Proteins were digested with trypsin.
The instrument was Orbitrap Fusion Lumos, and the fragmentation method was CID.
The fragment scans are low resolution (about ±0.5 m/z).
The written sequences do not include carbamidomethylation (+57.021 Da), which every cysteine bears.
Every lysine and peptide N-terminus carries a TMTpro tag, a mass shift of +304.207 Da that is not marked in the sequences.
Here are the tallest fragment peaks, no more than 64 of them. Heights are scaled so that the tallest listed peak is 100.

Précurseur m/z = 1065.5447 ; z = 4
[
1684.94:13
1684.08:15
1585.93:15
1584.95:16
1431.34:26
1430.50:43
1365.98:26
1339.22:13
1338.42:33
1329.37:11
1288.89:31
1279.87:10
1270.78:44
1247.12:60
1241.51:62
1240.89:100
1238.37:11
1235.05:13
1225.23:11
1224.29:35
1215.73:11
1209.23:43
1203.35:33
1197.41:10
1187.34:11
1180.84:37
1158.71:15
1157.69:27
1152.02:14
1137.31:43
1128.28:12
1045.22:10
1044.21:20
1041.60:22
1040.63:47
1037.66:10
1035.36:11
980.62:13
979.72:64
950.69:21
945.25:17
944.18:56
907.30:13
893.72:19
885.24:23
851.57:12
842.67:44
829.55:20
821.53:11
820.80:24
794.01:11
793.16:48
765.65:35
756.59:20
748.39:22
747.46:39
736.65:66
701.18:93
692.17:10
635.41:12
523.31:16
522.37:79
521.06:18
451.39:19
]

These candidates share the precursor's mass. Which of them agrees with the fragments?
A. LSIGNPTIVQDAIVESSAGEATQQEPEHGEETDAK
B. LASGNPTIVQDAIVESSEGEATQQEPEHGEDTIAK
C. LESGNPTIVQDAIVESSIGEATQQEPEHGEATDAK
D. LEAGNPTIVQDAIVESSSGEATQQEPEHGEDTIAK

B, namely LASGNPTIVQDAIVESSEGEATQQEPEHGEDTIAK. Ion matches (b and y): 6 for A, 26 for B, 8 for C and 17 for D.

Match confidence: almost certain, 99%
What each peak is:
- 451.39: y1
- 522.37: y2
- 635.41: y3
- 736.65: y4
- 851.57: y5
- 1037.66: y7
- 765.65: y11(2+)
- 829.55: y12(2+)
- 893.72: y13(2+)
- 944.18: y14(2+)
- 979.72: y15(2+)
- 1044.21: y16(2+)
- 1137.31: y18(2+)
- 1180.84: y19(2+)
- 1224.29: y20(2+)
- 1288.89: y21(2+)
- 1338.42: y22(2+)
- 747.46: b5
- 1157.69: b9
- 1584.95: b13
- 1684.08: b14
- 842.67: b14(2+)
- 950.69: b16(2+)
- 1152.02: b20(2+)
- 1187.34: b21(2+)
- 1365.98: b24(2+)
- 1128.28: y18-H2O(2+)
- 1329.37: y22-H2O(2+)
- 1040.63: b8-H2O
- 701.18: y10(2+) or b11(2+)
- 1430.50: y24(2+) or b25(2+)
- 523.31: y2 isotope
- 748.39: b5 isotope
- 1041.60: b8-H2O isotope
- 1158.71: b9 isotope
- 1585.93: b13 isotope
- 1684.94: b14 isotope